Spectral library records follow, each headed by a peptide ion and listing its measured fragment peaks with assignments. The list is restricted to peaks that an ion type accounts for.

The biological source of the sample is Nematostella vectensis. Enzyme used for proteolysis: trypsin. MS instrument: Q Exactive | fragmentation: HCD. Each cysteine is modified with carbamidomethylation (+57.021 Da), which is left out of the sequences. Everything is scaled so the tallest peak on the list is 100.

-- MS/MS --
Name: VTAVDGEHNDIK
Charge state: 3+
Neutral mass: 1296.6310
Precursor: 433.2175
* 102.055 -> 5 "immonium E"
* 110.072 -> 48 "immonium H"
* 129.102 -> 100 "y1-18"
* 130.086 -> 36 "y1-17"
* 143.118 -> 54 "internal AV-28"
* 145.097 -> 33 "internal TA-28"
* 147.113 -> 69 "y1"
* 155.081 -> 4 "internal TA-18"
* 171.113 -> 18 "internal AV"
* 173.093 -> 38 "internal TA"
* 173.128 -> 62 "a2"
* 183.112 -> 19 "b2-18"
* 201.124 -> 29 "b2"
* 242.187 -> 11 "y2-18"
* 244.166 -> 24 "a3"
* 254.151 -> 4 "b3-18"
* 260.197 -> 61 "y2"
* 286.139 -> 4 "internal AVD"
* 406.699 -> 14 "y7^2"
* 464.211 -> 16 "y8^2"
* 489.268 -> 5 "y4"
* 513.745 -> 19 "y9^2"
* 549.263 -> 16 "y10^2"
* 599.791 -> 12 "y11^2"
* 626.322 -> 15 "y5"
* 812.386 -> 18 "y7"
* 927.413 -> 40 "y8"
* 1026.485 -> 7 "y9"
How sure: confident

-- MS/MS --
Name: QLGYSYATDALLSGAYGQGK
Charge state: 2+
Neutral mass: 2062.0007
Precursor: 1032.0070
* 204.134 -> 28 "y2"
* 214.155 -> 40 "a2"
* 224.139 -> 10 "b2-18"
* 225.124 -> 14 "b2-17"
* 233.092 -> 9 "internal YS-18"
* 242.150 -> 38 "b2"
* 251.103 -> 7 "internal YS"
* 281.161 -> 7 "b3-18"
* 282.144 -> 9 "b3-17"
* 290.114 -> 8 "internal GYS-18"
* 299.171 -> 35 "b3"
* 308.124 -> 9 "internal GYS"
* 315.165 -> 9 "y3-17"
* 332.193 -> 11 "y3"
* 389.214 -> 49 "y4"
* 434.240 -> 11 "a4"
* 444.226 -> 11 "b4-18"
* 445.207 -> 34 "b4-17"
* 462.236 -> 8 "b4"
* 531.256 -> 13 "b5-18"
* 532.240 -> 27 "b5-17"
* 549.266 -> 9 "b5"
* 552.277 -> 43 "y5"
* 623.315 -> 14 "y6"
* 680.336 -> 54 "y7"
* 749.363 -> 7 "y8-18"
* 766.343 -> 13 "b7-17"
* 767.367 -> 100 "y8"
* 783.370 -> 6 "b7"
* 880.452 -> 60 "y9"
* 981.429 -> 10 "b9-18"
* 993.536 -> 36 "y10"
* 1023.000 -> 59 "precursor-18^2"
* 1053.453 -> 9 "b10-17"
* 1064.573 -> 40 "y11"
* 1179.599 -> 31 "y12"
* 1280.647 -> 67 "y13"
* 1334.665 -> 7 "y14-17"
* 1351.686 -> 57 "y14"
* 1514.743 -> 34 "y15"
* 1601.776 -> 43 "y16"
* 1821.867 -> 22 "y18"
How sure: confident

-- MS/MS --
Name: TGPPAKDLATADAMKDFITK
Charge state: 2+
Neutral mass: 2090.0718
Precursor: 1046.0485
* 238.119 -> 6 "b3-18"
* 248.161 -> 27 "y2"
* 256.129 -> 17 "b3"
* 266.150 -> 14 "internal PPA"
* 353.180 -> 7 "b4"
* 361.246 -> 6 "y3"
* 394.244 -> 40 "internal PPAK"
* 424.217 -> 19 "b5"
* 504.280 -> 14 "internal KDFI"
* 508.317 -> 37 "y4"
* 605.324 -> 7 "y5-18"
* 623.343 -> 30 "y5"
* 649.333 -> 15 "b7-18"
* 667.341 -> 17 "b7"
* 751.428 -> 18 "y6"
* 780.427 -> 19 "b8"
* 792.385 -> 36 "b16^2"
* 851.457 -> 22 "b9"
* 865.927 -> 25 "b17^2"
* 882.471 -> 7 "y7"
* 922.456 -> 41 "b18^2"
* 952.506 -> 8 "b10"
* 953.513 -> 49 "y8"
* 957.998 -> 15 "y18-18^2"
* 967.010 -> 100 "y18^2"
* 1023.542 -> 16 "b11"
* 1037.030 -> 38 "precursor-18^2"
* 1068.536 -> 14 "y9"
* 1138.577 -> 25 "b12"
* 1139.582 -> 26 "y10"
* 1209.620 -> 7 "b13"
* 1240.631 -> 19 "y11"
* 1311.669 -> 32 "y12"
* 1340.656 -> 9 "b14"
* 1424.740 -> 16 "y13"
* 1468.737 -> 8 "b15"
* 1539.788 -> 32 "y14"
* 1583.784 -> 9 "b16"
* 1667.859 -> 9 "y15"
* 1835.945 -> 8 "y17"
How sure: confident

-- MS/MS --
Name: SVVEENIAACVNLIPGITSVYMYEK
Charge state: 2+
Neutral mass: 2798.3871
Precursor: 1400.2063
* 228.134 -> 2 "internal NI"
* 229.119 -> 6 "internal VE"
* 276.157 -> 2 "y2"
* 358.161 -> 2 "internal VEE"
* 373.136 -> 2 "internal EEN"
* 397.208 -> 2 "b4-18"
* 439.221 -> 6 "y3"
* 472.206 -> 2 "internal VEEN"
* 544.262 -> 2 "b5"
* 570.258 -> 6 "y4"
* 640.294 -> 5 "b6-18"
* 641.279 -> 4 "b6-17"
* 658.307 -> 6 "b6"
* 733.325 -> 16 "y5"
* 753.374 -> 7 "b7-18"
* 771.387 -> 8 "b7"
* 824.412 -> 2 "b8-18"
* 825.407 -> 2 "b8-17"
* 832.402 -> 5 "y6"
* 842.426 -> 5 "b8"
* 895.453 -> 4 "b9-18"
* 896.440 -> 5 "b9-17"
* 913.465 -> 2 "b9"
* 919.420 -> 4 "y7"
* 1020.475 -> 9 "y8"
* 1073.496 -> 2 "b10"
* 1155.549 -> 2 "b11-17"
* 1172.564 -> 2 "b11"
* 1269.626 -> 4 "y11-18"
* 1270.604 -> 2 "y11-17"
* 1287.628 -> 100 "y11"
* 1382.673 -> 5 "b13-17"
* 1495.762 -> 2 "b14-17"
* 1512.758 -> 1 "b14"
* 1513.781 -> 5 "y13"
* 1627.835 -> 12 "y14"
* 1726.894 -> 4 "y15"
* 1886.956 -> 7 "y16"
* 1957.985 -> 5 "y17"
* 2029.029 -> 6 "y18"
* 2030.021 -> 8 "y18 13C"
How sure: confident

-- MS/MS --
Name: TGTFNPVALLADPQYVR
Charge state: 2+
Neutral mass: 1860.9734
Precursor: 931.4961
* 136.076 -> 49 "immonium Y"
* 169.133 -> 12 "internal PV-28"
* 175.119 -> 9 "y1"
* 197.129 -> 7 "internal PV"
* 242.113 -> 7 "b3-18"
* 249.123 -> 4 "internal TF"
* 260.124 -> 8 "b3"
* 262.119 -> 4 "internal FN"
* 268.166 -> 9 "internal PVA"
* 288.135 -> 4 "internal GTF-18"
* 306.146 -> 8 "internal GTF"
* 381.250 -> 4 "internal PVAL"
* 389.183 -> 4 "b4-18"
* 503.228 -> 10 "b5-18"
* 504.212 -> 11 "b5-17"
* 521.237 -> 4 "b5"
* 601.263 -> 7 "b6-17"
* 662.361 -> 100 "y5"
* 700.333 -> 10 "b7-17"
* 777.385 -> 11 "y6"
* 848.426 -> 15 "y7"
* 961.507 -> 21 "y8"
* 1074.595 -> 21 "y9"
* 1145.626 -> 23 "y10"
* 1341.752 -> 44 "y12"
* 1455.794 -> 4 "y13"
How sure: confident

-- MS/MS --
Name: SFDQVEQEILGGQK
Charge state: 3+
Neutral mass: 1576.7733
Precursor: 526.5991
* 120.081 -> 97 "immonium F"
* 129.102 -> 48 "y1-18"
* 130.086 -> 18 "y1-17"
* 147.113 -> 31 "y1"
* 207.113 -> 74 "a2"
* 228.134 -> 10 "internal LGG"
* 235.107 -> 35 "b2"
* 243.109 -> 11 "internal GGQ"
* 332.193 -> 14 "y3"
* 350.134 -> 13 "b3"
* 389.214 -> 100 "y4"
* 478.192 -> 21 "b4"
* 502.299 -> 94 "y5"
* 577.261 -> 18 "b5"
* 615.383 -> 38 "y6"
* 744.424 -> 25 "y7"
* 855.460 -> 11 "y8-17"
* 872.491 -> 11 "y8"
* 963.400 -> 12 "b8"
How sure: confident